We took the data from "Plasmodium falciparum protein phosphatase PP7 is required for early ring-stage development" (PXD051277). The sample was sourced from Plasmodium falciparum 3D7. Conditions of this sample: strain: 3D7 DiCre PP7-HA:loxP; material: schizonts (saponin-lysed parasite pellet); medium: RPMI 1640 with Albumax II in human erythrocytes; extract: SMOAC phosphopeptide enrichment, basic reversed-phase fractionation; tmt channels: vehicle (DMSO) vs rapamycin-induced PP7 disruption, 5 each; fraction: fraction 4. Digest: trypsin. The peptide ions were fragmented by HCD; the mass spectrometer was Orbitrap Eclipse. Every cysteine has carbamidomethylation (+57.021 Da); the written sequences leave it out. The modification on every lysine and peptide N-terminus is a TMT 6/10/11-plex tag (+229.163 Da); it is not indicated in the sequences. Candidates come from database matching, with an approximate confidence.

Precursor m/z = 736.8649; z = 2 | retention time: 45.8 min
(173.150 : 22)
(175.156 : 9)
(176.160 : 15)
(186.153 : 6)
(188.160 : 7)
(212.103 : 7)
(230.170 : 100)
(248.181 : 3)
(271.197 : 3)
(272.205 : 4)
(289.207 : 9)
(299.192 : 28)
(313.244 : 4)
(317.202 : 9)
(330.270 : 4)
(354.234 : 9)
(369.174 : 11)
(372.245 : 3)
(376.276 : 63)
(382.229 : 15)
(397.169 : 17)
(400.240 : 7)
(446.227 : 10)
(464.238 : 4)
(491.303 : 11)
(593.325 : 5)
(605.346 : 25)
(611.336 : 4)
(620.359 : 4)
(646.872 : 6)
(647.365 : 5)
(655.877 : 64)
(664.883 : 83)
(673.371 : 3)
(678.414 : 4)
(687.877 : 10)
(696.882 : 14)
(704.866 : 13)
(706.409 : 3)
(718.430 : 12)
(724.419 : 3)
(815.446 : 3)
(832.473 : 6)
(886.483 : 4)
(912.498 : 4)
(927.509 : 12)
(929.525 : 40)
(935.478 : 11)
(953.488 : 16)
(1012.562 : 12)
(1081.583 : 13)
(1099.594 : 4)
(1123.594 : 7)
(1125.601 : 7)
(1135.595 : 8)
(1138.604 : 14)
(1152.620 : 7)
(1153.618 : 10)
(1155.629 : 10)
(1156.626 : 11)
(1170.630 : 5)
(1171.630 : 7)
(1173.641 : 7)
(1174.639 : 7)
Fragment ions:
y1: 376.28
y2: 491.30
y3: 605.35
y4: 718.43
y5: 832.47
y6: 929.53
b1: 397.17
y5-NH3: 815.45
y6-NH3: 912.50
y7-CH4SO: 1012.56
b2-H3PO4: 446.23
a1: 369.17
precursor-H3PO4++: 687.88
precursor-CH4SO++: 704.87
whole tag: 230.17
Matches: {"S[Phospho]M[Oxidation]PNINDK": "secure, 99%"}
PTMs: phosphorylation on S1 and oxidation on M2
Monoisotopic mass: 1471.7148 Da
Precursor error: +0.3 ppm
Bonds covered: 7 of 7
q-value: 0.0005
Measured neutral mass: 1471.715 Da
Order not fixed by the main ion series: none